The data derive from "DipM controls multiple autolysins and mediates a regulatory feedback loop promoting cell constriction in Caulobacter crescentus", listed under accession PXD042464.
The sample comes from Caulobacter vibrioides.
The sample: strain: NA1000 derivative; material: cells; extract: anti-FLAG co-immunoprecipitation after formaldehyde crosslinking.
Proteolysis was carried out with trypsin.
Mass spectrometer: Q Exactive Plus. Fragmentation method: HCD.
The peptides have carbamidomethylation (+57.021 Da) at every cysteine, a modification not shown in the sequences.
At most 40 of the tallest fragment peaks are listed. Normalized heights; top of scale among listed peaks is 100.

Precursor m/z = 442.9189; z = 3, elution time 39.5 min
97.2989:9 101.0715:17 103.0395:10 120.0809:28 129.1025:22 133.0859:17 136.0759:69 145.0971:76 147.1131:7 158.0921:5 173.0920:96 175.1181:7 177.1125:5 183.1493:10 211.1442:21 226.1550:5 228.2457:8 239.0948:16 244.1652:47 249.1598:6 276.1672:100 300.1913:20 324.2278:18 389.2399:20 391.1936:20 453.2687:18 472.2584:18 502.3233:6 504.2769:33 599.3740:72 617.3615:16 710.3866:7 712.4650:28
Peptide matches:
1) FKATVYILDTR 99%
Chemical formula: C62H99N15O17
Calculated monoisotopic mass: 1325.7343 Da
Mass error: +0.4 ppm
Cleavages seen: 5 of 10
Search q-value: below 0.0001
Protein: DUF3576 domain-containing protein (CCNA_03864, A0A0H3CEJ8)
Measured neutral mass: 1325.735 Da
Order taken from the database: F1-K2, A3-Y6, D9-T10
Fragment ions: {"Imm-F": 120.0809, "Imm-Y": 136.0759, "y1-NH3": 158.0921, "y1": 175.1181, "b2": 276.1672, "y3": 391.1936, "y4": 504.2769, "y5": 617.3615, "b6": 710.3866}